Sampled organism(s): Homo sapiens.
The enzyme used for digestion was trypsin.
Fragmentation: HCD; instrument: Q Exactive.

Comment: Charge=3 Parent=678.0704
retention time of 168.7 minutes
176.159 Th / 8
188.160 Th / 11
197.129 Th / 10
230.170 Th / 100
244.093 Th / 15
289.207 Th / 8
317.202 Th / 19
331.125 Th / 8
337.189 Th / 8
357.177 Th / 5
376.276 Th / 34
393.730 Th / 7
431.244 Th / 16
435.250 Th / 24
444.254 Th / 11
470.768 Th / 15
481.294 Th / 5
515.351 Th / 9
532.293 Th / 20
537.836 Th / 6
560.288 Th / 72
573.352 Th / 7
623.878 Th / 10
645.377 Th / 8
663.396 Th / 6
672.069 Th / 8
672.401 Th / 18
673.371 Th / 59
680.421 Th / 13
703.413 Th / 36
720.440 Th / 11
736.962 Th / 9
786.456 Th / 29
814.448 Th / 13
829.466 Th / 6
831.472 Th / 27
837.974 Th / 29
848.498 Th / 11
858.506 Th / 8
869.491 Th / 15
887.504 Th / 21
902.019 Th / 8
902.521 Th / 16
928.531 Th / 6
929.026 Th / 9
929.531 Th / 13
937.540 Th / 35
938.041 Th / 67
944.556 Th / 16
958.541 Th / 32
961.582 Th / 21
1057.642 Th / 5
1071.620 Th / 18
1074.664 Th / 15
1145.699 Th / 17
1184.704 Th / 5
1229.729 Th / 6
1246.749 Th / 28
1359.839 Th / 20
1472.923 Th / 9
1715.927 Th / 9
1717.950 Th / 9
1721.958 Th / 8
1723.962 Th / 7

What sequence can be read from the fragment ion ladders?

The precursor sits at m/z 678.0704 with charge 3+, so the neutral mass is 2031.189 Da.

Reading the y ions from the C-terminus, with water plus a proton (19.018) as the start:
y1 376.276: +357.258 = K(+229.16)
y 720.440: +344.164 = an open gap
y 848.498: +128.058 = Q
y 961.582: +113.084 = L/I
y 1074.664: +113.082 = L/I
y 1145.699: +71.035 = A
y 1246.749: +101.050 = T
y 1359.839: +113.090 = L/I
y 1472.923: +113.084 = L/I
Step from the last y ion to MH+: 559.27 = an open gap

Starting from a proton (1.007), the b series reads from the N-terminus:
b1 317.202: +316.195 = S with the terminal +229.16
b2 431.244: +114.042 = N
b3 560.288: +129.044 = E
b4 673.371: +113.083 = L/I
b5 786.456: +113.085 = L/I
b6 887.504: +101.048 = T
b7 958.541: +71.037 = A
b8 1071.620: +113.079 = L/I
b9 1184.704: +113.084 = L/I

Combined: (tmt)-SNELLTALLQ[344.164]K(tmt). These steps give only the mass of each gap. L stands for leucine or isoleucine, which have the same mass.

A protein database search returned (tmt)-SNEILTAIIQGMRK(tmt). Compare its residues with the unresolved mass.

GMR weighs 344.163, for the gap of 344.164.
The peptide's calculated mass is 2031.192 Da.

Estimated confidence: confident
Assignments:
mz,ion
230.170,cleaved tag
244.093,int(NE)
289.207,a1
317.202,b1
357.177,int(NEI)
376.276,y1
431.244,b2
481.294,y6(2+)
515.351,y2-NH3
532.293,a3
537.836,y7(2+)
560.288,b3
573.352,y8(2+)
623.878,y9(2+)
645.377,a4
672.069,p-H2O(3+)
672.401,p-NH3(3+)
673.371,b4
680.421,y10(2+)
703.413,y4-NH3
720.440,y4
736.962,y11(2+)
786.456,b5
831.472,y5-NH3
848.498,y5
858.506,y13(2+)
869.491,b6-H2O
887.504,b6
944.556,y6-NH3
958.541,b7
961.582,y6
1057.642,y7-NH3
1071.620,b8
1074.664,y7
1145.699,y8
1184.704,b9
1229.729,y9-NH3
1246.749,y9
1359.839,y10
1472.923,y11